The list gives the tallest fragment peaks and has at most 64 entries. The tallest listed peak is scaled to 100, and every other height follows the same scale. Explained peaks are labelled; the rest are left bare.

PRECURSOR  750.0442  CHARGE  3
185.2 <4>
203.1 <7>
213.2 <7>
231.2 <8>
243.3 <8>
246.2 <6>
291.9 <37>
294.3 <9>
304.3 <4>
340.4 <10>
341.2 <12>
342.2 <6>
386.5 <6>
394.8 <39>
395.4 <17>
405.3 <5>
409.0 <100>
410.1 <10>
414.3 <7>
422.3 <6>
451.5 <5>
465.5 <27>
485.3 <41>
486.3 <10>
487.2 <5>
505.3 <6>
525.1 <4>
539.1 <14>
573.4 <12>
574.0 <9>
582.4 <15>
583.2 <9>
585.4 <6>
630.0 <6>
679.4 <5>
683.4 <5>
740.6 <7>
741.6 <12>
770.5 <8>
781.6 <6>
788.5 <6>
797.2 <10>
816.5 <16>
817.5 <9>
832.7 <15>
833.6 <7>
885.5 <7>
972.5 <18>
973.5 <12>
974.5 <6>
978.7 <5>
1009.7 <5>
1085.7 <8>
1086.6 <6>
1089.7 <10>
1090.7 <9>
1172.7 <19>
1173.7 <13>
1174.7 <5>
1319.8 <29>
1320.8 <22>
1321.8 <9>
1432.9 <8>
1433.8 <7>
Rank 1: no reliable match

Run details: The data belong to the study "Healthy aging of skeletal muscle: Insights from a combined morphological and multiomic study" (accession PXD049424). The material is from Homo sapiens. Sample conditions: material: skeletal muscle biopsy; clinical group: healthy (no neuromuscular disorder); extract: whole tissue protein lysate, tryptic digest. Proteins were subjected to digestion with trypsin. The mass spectrometer used was Orbitrap Fusion Lumos, with HCD as the fragmentation method. The fragment scans are low resolution (about ±0.5 m/z).